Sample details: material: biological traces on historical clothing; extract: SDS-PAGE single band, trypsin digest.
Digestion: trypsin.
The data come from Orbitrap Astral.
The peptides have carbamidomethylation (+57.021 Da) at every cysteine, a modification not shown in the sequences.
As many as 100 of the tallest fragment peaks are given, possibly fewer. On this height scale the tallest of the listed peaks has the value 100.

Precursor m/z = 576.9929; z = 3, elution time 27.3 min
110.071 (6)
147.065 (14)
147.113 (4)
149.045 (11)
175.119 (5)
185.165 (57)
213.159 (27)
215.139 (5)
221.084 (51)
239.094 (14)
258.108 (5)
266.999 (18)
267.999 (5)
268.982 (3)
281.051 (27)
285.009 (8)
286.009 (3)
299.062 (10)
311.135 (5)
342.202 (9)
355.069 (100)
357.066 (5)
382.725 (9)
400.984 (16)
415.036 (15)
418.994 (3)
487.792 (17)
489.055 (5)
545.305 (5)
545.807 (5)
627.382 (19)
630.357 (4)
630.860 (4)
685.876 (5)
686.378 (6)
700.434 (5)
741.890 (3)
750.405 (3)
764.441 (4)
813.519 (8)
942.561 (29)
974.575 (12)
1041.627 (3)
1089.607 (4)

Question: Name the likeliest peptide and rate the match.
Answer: VLEQAVDPLHPLLER
Confidence in the match: 0.99

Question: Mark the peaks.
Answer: [(110.071, "immonium H"), (175.119, "y1"), (185.165, "a2"), (213.159, "b2"), (342.202, "b3"), (382.725, "y6^2"), (487.792, "y8^2"), (545.305, "y9^2"), (545.807, "y9^2 iso1"), (627.382, "y5"), (630.357, "y11^2"), (630.860, "y11^2 iso1"), (685.876, "y12-NH3^2"), (686.378, "y12-NH3^2 iso1"), (764.441, "y6"), (974.575, "y8"), (1089.607, "y9")]

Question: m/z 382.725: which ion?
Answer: The peak at m/z 382.725 is the ion y6^2, which here means the last 6 residues (HPLLER), charge 2+.

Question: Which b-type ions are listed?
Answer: b2 and b3.

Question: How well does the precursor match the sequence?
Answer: With a calculated m/z of 576.9929, the error comes to -0.1 ppm.

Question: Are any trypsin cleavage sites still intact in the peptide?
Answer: There are none.